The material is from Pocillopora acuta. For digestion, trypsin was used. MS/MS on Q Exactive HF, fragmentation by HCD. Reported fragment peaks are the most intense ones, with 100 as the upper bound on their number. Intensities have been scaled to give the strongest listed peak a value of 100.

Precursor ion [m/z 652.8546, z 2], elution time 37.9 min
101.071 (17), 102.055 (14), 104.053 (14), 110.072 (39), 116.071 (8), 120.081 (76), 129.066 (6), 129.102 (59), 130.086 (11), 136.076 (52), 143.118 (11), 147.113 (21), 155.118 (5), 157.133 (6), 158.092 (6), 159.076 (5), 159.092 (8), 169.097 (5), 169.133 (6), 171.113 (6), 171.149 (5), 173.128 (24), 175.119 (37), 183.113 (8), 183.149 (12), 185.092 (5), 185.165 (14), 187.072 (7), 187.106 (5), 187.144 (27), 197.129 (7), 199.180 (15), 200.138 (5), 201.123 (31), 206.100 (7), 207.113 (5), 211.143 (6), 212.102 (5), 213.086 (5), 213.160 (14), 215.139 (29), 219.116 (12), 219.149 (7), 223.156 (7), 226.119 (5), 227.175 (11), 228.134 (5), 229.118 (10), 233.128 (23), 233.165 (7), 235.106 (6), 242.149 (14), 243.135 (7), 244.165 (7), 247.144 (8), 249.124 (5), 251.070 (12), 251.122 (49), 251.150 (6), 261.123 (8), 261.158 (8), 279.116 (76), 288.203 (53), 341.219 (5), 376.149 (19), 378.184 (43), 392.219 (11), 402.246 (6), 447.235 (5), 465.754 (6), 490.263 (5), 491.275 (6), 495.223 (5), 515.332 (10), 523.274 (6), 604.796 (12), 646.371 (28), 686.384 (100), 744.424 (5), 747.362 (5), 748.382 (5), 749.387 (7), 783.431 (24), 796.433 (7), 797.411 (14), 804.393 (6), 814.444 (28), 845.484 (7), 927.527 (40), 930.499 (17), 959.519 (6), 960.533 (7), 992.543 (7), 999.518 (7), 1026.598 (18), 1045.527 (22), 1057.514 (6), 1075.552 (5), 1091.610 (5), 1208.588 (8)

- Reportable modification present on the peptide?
  None to report.

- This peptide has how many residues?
  Residue count: 11.

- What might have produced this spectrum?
  #1 MFVLQPVSDIR	secure

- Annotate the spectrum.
  y1	175.119
y2	288.203
y4	490.263
y6	686.384
y7	814.444
y8	927.527
y9	1026.598
b2	279.116
b3	378.184
y1-NH3	158.092
y7-H2O	796.433
y7-NH3	797.411
a2	251.122
int VLQ	341.219
Q immonium	101.071
M immonium	104.053
F immonium	120.081

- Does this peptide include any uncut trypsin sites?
  It has none.

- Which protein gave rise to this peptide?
  Prefoldin subunit 1 (pdam_00015593, A0A3M6TE13, Pocillopora damicornis), residues 67 to 77.

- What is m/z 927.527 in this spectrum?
  m/z: 927.527 | Ion: y8 | Description: the last 8 residues (LQPVSDIR), charge 1+

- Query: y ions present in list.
  y1, y2, y4, y6, y7, y8 and y9.